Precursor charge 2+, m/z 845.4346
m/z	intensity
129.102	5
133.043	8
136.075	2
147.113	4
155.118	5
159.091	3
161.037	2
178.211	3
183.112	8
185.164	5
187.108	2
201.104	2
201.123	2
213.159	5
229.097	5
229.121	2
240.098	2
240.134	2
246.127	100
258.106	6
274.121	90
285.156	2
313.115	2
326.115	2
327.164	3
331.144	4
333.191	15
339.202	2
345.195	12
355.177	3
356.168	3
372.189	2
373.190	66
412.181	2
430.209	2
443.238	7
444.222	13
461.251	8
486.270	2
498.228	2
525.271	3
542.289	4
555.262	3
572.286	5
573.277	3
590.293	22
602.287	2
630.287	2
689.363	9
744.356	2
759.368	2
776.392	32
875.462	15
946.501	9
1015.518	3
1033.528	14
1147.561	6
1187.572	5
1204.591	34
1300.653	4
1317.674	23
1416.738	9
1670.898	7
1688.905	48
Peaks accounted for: {"147.11": "y1", "333.19": "y2", "461.25": "y3", "590.29": "y4", "689.36": "y5", "776.39": "y6", "875.46": "y7", "946.50": "y8", "1033.53": "y9", "1147.56": "y10", "1204.59": "y11", "1317.67": "y12", "1416.74": "y13", "274.12": "b2", "373.19": "b3", "486.27": "b4", "129.10": "y1-H2O", "443.24": "y3-H2O", "444.22": "y3-NH3", "572.29": "y4-H2O", "759.37": "y6-NH3", "1015.52": "y9-H2O", "1187.57": "y11-NH3", "1300.65": "y12-NH3", "355.18": "b3-H2O", "133.04": "a1", "246.13": "a2", "345.20": "a3", "185.16": "int. LV-CO", "187.11": "int. VS", "213.16": "int. LV", "240.10": "int. EQ-H2O", "258.11": "int. EQ", "285.16": "int. LGN", "372.19": "int. LGNS", "159.09": "imm W"}
Candidate peptides:
1) C[Carbamidomethyl]LVLGNSAVSVEQWK - very strong
Chemical formula: C74H120N20O23S
Monoisotopic mass: 1688.8556 Da
Backbone bonds with an ion: 13 of 14
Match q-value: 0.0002
Residues the ladder does not order: C1-L2

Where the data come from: Enzyme: trypsin. Which instrument? Orbitrap Fusion Lumos.